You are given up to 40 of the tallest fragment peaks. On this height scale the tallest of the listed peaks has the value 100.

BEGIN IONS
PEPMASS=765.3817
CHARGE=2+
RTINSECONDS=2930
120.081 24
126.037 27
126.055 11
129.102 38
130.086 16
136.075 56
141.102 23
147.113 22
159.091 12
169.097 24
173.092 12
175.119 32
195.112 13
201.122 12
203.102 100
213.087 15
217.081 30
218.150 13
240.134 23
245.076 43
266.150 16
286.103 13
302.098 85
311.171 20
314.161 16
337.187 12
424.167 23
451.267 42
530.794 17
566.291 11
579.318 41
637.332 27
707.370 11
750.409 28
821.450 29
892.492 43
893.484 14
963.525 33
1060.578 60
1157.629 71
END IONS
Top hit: DEGAPPAAALADIYR
Probability: 0.99
Formula: C67H104N18O23 | Precursor mass error: -2.2 ppm | Backbone bonds with an ion: 12 of 14 | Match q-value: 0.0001 | Order taken from the database: D1-E2, I13-Y14
Explained peaks: 136.075 immonium Y, 141.102 int(AP-CO), 169.097 int(AP), 175.119 y1, 195.112 int(PP), 217.081 a2, 240.134 int(PAA), 245.076 b2, 266.150 int(APP), 302.098 b3, 311.171 int(PAAA), 337.187 int(APPA), 451.267 y3, 530.794 y10^2, 566.291 y4, 579.318 y11^2, 637.332 y5, 750.409 y6, 821.450 y7, 892.492 y8, 963.525 y9, 1060.578 y10, 1157.629 y11

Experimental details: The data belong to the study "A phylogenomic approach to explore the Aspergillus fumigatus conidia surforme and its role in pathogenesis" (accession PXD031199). Digestion protease: trypsin. Instrument | Q Exactive HF.